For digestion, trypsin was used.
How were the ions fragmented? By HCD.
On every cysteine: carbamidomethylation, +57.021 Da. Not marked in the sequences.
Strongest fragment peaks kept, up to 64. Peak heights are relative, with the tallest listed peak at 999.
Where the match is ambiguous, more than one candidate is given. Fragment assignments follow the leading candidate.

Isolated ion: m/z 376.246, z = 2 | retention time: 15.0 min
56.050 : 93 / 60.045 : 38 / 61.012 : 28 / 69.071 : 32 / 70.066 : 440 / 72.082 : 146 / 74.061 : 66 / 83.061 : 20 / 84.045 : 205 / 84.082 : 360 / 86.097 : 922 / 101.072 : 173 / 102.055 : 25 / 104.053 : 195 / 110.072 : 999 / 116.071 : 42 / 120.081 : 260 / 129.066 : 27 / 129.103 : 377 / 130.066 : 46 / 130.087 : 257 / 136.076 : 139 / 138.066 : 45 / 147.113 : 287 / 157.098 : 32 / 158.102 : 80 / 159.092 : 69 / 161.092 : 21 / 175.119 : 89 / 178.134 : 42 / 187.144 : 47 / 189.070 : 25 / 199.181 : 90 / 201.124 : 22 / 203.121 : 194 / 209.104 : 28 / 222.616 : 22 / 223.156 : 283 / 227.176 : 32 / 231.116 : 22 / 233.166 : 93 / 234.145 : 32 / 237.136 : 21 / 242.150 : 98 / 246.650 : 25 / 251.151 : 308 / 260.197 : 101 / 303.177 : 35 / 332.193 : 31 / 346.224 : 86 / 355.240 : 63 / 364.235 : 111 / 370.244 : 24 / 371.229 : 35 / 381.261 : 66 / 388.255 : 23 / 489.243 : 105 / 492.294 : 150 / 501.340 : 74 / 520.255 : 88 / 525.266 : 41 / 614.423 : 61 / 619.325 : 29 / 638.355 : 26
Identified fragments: {"147.11": "y1", "260.20": "y2", "501.34": "y5", "614.42": "y6", "251.15": "b2", "492.29": "b5", "246.65": "b5^2", "129.10": "y1-H2O", "130.09": "y1-NH3", "223.16": "a2", "101.07": "int(GA-CO)", "129.07": "int(GA)", "199.18": "int(II-CO)", "227.18": "int(II)", "242.15": "int(LGA)", "84.08": "imm(K-NH3)", "86.10": "imm(L/I)", "110.07": "imm(H)"}
Possible identities:
- HLGAIIK	very likely
Modified residues: none
Neutral mass: 750.477 Da
Residues whose order the peaks leave open: G3-I5